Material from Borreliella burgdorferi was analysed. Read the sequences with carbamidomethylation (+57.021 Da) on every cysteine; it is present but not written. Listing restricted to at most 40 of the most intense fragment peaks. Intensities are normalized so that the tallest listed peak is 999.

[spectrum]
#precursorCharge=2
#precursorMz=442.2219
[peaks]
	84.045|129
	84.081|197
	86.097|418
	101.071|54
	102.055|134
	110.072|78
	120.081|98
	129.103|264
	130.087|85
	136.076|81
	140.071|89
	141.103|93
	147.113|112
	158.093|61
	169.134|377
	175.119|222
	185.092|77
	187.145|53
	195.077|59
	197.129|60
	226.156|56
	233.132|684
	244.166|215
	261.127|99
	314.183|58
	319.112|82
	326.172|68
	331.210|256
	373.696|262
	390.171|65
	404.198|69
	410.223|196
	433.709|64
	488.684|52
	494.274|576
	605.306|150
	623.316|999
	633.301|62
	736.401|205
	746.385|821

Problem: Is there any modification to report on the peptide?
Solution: Yes. The peptide carries the following: oxidation on M1.

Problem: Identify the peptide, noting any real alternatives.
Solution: M(ox)IEYGVR
How sure: secure

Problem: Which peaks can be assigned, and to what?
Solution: 175.119 is y1; 331.210 is y3; 494.274 is y4; 623.316 is y5; 736.401 is y6; 261.127 is b2; 390.171 is b3; 158.093 is y1-NH3; 314.183 is y3-NH3; 605.306 is y5-H2O; 197.129 is b2-CH4SO; 326.172 is b3-CH4SO; 233.132 is a2; 410.223 is precursor-CH4SO²⁺; 433.709 is precursor-NH3²⁺; 84.045 is imm. E-H2O; 86.097 is imm. L/I; 102.055 is imm. E; 136.076 is imm. Y

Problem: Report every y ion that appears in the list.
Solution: y1, y3, y4, y5 and y6.